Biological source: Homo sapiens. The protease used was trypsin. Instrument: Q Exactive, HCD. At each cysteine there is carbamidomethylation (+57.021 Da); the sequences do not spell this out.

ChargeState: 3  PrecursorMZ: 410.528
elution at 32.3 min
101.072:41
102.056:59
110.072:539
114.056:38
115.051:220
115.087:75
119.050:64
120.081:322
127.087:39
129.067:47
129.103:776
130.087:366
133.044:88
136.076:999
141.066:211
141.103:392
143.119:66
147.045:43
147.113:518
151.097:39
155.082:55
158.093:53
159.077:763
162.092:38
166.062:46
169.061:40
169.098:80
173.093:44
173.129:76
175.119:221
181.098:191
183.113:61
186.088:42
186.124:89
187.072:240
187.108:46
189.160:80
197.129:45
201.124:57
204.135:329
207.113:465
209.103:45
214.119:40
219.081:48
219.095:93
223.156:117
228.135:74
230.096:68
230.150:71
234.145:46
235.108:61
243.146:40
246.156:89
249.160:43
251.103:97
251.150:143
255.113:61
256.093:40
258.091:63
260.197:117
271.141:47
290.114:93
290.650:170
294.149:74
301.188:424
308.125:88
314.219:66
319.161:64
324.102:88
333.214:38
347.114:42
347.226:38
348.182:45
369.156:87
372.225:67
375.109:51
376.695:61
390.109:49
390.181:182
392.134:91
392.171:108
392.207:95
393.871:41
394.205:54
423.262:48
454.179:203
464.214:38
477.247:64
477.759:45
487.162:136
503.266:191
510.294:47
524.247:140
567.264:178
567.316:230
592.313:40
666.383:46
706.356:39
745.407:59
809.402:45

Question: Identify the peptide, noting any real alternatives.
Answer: DASFK[+114.0429]ICM[+15.9949]K (prob. 0.99)

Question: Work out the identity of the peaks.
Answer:
m/z 120.081: immonium F
m/z 129.103: y1-H2O
m/z 130.087: y1-NH3
m/z 133.044: immonium C(cam)
m/z 147.113: y1
m/z 159.077: a2
m/z 169.061: b2-H2O
m/z 187.072: b2
m/z 219.081: y3-NH3 2+
m/z 230.150: y2-CH4SO
m/z 256.093: b3-H2O
m/z 294.149: y2
m/z 390.181: y3-CH4SO
m/z 454.179: y3
m/z 477.247: SFK[+114.0429] internal
m/z 503.266: y4-CH4SO
m/z 567.264: y4
m/z 745.407: y5-CH4SO
m/z 809.402: y5

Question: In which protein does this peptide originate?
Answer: ELMO domain-containing protein 2 (ELMOD2, Q8IZ81), residues 88 to 96.

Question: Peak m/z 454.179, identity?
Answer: At m/z 454.179 the ion is y3, which denotes the last 3 residues (CMK), charge 1+.